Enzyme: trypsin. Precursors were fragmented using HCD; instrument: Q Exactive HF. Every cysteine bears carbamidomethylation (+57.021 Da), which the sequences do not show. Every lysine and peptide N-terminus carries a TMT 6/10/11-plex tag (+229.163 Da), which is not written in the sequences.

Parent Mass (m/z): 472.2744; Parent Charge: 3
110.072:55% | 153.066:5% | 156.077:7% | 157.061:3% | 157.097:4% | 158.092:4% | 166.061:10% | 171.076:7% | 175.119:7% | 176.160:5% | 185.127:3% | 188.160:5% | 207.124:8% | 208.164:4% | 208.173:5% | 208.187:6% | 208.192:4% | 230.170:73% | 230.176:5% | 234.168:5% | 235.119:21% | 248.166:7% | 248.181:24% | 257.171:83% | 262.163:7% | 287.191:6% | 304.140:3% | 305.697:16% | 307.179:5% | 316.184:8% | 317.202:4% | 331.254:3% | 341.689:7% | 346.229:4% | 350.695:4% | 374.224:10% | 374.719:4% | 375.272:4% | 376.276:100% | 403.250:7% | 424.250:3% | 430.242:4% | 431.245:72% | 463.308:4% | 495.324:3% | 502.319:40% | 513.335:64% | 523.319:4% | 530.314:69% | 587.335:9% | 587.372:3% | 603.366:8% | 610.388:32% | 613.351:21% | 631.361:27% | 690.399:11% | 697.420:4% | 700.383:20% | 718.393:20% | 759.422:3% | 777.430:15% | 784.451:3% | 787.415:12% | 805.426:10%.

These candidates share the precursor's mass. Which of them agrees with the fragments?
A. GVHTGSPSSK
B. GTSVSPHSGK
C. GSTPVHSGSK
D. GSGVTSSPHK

GSGVTSSPHK, listed as D. Ion matches (b and y): 5 for A, 2 for B, 4 for C and 14 for D.

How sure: 0.99
Assigned peaks: imm(H) = 110.072, internal-GV = 157.097, internal-PH-CO = 207.124, whole tag = 230.170, internal-PH = 235.119, y2++ = 257.171, b1 = 287.191, y3++ = 305.697, a2 = 346.229, b2 = 374.224, y1 = 376.276, a3 = 403.250, b3 = 431.245, y2-H2O = 495.324, a4 = 502.319, y2 = 513.335, b4 = 530.314, a5 = 603.366, y3 = 610.388, b5-H2O = 613.351, b5 = 631.361, a6 = 690.399, y4 = 697.420, b6-H2O = 700.383, b6 = 718.393, a7 = 777.430, y5 = 784.451, b7-H2O = 787.415, b7 = 805.426